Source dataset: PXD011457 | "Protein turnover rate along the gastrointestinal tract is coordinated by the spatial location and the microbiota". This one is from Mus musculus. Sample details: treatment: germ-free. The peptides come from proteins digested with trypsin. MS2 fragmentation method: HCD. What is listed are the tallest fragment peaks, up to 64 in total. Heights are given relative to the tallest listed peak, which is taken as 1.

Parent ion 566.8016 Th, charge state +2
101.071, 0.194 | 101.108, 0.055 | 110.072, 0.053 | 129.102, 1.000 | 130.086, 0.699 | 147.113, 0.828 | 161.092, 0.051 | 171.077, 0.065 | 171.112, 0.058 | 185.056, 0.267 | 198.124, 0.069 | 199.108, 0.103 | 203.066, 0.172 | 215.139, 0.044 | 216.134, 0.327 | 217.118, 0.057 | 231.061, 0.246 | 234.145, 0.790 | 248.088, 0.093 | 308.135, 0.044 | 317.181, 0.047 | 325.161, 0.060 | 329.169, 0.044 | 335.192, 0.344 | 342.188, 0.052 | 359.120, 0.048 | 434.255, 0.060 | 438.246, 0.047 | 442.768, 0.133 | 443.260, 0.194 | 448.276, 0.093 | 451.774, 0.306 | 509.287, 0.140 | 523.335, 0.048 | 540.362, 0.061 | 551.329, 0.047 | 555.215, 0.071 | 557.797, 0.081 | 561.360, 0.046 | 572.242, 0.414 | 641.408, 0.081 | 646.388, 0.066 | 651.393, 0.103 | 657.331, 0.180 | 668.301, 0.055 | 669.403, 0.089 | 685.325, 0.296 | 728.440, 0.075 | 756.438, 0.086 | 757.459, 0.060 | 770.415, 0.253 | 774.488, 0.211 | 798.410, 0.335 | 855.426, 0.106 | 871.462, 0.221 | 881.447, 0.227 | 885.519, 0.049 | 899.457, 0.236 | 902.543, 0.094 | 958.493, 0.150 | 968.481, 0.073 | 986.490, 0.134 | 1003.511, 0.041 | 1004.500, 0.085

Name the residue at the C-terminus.
It is lysine (K).

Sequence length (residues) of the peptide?
Residue count: 10.

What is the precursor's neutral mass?
It comes to 1131.589 Da, via (m/z − 1.00728) × 2.

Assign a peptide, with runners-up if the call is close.
DDQGRILTSK
Estimated confidence: 99%

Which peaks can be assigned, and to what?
[(101.071, "imm. Q"), (101.108, "imm. K"), (129.102, "y1-H2O"), (130.086, "y1-NH3"), (147.113, "y1"), (203.066, "a2"), (215.139, "internal LT"), (216.134, "y2-H2O"), (217.118, "y2-NH3"), (231.061, "b2"), (234.145, "y2"), (317.181, "y3-H2O"), (335.192, "y3"), (342.188, "internal QGR"), (359.120, "b3"), (442.768, "y8-H2O(2+)"), (443.260, "y8-NH3(2+)"), (448.276, "y4"), (451.774, "y8(2+)"), (509.287, "y9(2+)"), (555.215, "b5-NH3"), (557.797, "precursor-H2O(2+)"), (561.360, "y5"), (572.242, "b5"), (657.331, "a6"), (668.301, "b6-NH3"), (685.325, "b6"), (757.459, "y7-NH3"), (770.415, "a7"), (774.488, "y7"), (798.410, "b7"), (871.462, "a8"), (881.447, "b8-H2O"), (885.519, "y8-NH3"), (899.457, "b8"), (902.543, "y8"), (958.493, "a9"), (968.481, "b9-H2O"), (986.490, "b9")]

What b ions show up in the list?
b2, b3, b5, b6, b7, b8 and b9.